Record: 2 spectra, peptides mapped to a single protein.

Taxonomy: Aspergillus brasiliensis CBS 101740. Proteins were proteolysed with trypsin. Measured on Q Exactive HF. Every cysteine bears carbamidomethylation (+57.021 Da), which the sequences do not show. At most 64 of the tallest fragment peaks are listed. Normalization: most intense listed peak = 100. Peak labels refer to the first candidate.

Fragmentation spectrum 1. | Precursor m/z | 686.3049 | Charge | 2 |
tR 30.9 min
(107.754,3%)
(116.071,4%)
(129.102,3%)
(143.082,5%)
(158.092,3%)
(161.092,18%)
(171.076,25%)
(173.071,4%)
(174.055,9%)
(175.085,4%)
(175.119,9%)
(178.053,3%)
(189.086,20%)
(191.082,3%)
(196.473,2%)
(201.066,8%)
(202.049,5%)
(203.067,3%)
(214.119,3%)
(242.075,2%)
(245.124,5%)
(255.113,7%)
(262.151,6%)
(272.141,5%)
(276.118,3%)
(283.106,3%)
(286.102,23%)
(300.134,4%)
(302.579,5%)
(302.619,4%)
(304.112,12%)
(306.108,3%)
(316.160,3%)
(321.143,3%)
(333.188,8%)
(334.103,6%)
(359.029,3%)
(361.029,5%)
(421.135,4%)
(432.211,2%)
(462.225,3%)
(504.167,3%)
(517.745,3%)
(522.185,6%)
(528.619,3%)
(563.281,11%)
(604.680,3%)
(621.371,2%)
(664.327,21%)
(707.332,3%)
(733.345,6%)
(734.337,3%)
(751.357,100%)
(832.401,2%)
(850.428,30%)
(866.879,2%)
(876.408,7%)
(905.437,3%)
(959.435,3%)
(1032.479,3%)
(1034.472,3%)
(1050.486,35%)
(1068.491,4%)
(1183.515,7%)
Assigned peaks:
175.119,y1
262.151,y2
333.188,y3
462.225,y4
563.281,y5
664.327,y6
751.357,y7
850.428,y8
1068.491,y9
1183.515,y10
189.086,b2
304.112,b3
522.185,b4
158.092,y1-NH3
245.124,y2-NH3
316.160,y3-NH3
733.345,y7-H2O
734.337,y7-NH3
832.401,y8-H2O
1050.486,y9-H2O
171.076,b2-H2O
286.102,b3-H2O
504.167,b4-H2O
161.092,a2
276.118,a3
203.067,internal SD
306.108,internal DW(diox)-CO
334.103,internal DW(diox)
421.135,internal SDW(diox)
Plausible peptides:
#1 TSDW(diox)VSTTEASR - probable, 90%

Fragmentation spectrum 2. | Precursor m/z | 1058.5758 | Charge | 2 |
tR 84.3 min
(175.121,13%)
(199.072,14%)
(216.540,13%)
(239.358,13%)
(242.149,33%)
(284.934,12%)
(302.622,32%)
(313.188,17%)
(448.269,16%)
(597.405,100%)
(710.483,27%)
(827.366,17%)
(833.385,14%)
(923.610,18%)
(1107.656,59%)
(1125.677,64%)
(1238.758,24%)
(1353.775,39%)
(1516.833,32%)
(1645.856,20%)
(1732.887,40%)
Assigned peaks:
175.121,y1
597.405,y5
710.483,y6
923.610,y8
1125.677,y9
1238.758,y10
1353.775,y11
1516.833,y12
242.149,b2
313.188,b3
Plausible peptides:
#1 LQAASEYDIW(ox)NVIPIVIR - probable, 90%

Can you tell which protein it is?
Nephrocystin 3-like N-terminal domain-containing protein (ASPBRDRAFT_162737, A0A1L9U5M6).